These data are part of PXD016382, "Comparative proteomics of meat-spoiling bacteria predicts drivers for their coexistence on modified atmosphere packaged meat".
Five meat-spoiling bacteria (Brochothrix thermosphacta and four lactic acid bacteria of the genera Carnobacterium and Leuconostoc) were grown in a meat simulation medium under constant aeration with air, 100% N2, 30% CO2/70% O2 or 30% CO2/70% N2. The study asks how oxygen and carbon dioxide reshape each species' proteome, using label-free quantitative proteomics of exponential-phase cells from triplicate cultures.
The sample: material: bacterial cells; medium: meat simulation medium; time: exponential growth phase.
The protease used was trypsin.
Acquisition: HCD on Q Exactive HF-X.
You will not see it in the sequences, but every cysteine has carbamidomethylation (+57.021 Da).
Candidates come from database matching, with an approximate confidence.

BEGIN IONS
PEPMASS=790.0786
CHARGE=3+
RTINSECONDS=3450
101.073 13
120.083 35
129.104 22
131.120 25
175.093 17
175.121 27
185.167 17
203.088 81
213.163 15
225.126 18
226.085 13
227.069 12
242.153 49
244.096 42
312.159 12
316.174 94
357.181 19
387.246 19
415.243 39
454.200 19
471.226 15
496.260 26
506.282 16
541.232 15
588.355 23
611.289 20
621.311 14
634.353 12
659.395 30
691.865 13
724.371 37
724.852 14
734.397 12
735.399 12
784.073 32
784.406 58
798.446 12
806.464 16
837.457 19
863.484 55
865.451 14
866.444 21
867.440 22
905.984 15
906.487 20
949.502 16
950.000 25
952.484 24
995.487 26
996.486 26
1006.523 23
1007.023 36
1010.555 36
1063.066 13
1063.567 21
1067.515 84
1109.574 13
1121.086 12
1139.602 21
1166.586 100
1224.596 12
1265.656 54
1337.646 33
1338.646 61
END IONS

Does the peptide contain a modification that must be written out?
No, none to report.

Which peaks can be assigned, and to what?
m/z 101.073: a1
m/z 120.083: imm(F)
m/z 175.121: y1
m/z 226.085: b2-H2O
m/z 227.069: b2-NH3
m/z 244.096: b2
m/z 357.181: b3
m/z 454.200: b4-NH3
m/z 471.226: b4
m/z 541.232: b5-NH3
m/z 588.355: y5
m/z 634.353: y11++
m/z 659.395: y6
m/z 691.865: y12++
m/z 784.073: parent-H2O+++
m/z 784.406: parent-NH3+++
m/z 806.464: y7
m/z 863.484: y8
m/z 905.984: y16++
m/z 906.487: y16++ 13C
m/z 949.502: y17++
m/z 950.000: y17++ 13C
m/z 1006.523: y18++
m/z 1007.023: y18++ 13C
m/z 1010.555: y9
m/z 1063.066: y19++
m/z 1063.567: y19++ 13C
m/z 1139.602: y10

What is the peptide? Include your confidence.
QDINSSELVDKEFGFASNLVR, probability 99%

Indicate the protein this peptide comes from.
ATP-dependent helicase/nuclease subunit A (addA, A0A291KE63, Brochothrix thermosphacta), residues 837 to 857.

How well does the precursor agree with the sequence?
The calculated m/z is 790.0642, so the error is +18.3 ppm.